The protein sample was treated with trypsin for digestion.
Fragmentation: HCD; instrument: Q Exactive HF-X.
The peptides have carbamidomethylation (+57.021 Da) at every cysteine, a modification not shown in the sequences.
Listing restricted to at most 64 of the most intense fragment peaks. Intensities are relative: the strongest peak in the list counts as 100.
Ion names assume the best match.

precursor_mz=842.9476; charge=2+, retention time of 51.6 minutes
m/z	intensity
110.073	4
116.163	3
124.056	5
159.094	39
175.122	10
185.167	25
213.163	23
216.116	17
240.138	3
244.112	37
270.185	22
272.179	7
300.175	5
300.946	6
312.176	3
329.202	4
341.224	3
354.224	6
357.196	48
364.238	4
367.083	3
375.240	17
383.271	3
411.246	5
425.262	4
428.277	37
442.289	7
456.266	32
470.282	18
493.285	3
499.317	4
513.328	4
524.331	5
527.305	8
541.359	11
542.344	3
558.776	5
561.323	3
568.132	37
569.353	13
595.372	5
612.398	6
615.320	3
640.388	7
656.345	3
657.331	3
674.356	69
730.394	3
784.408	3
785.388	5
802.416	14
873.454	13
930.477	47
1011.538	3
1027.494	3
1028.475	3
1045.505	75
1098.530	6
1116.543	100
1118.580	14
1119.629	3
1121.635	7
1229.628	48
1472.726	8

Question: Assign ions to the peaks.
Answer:
  175.12 y1
  375.24 y3
  674.36 y6
  802.42 y7
  873.45 y8
  930.48 y9
  1045.51 y10
  1116.54 y11
  558.78 y11^2
  1229.63 y12
  615.32 y12^2
  1472.73 y14
  213.16 b2
  270.19 b3
  456.27 b4
  569.35 b5
  640.39 b6
  1011.54 b10
  656.35 y6-18
  657.33 y6-17
  784.41 y7-18
  785.39 y7-17
  1027.49 y10-18
  1028.48 y10-17
  1098.53 y11-18
  185.17 a2
  541.36 a5
  612.40 a6
  216.12 GW-28 internal
  244.11 GW internal
  272.18 WL-28 internal
  300.18 WL internal
  357.20 LGW internal
  470.28 LGWL internal
  159.09 imm. W

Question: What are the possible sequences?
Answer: VLGWLAN[+0.9840]GAQPSDTVR (0.99)

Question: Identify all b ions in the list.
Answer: b2, b3, b4, b5, b6 and b10.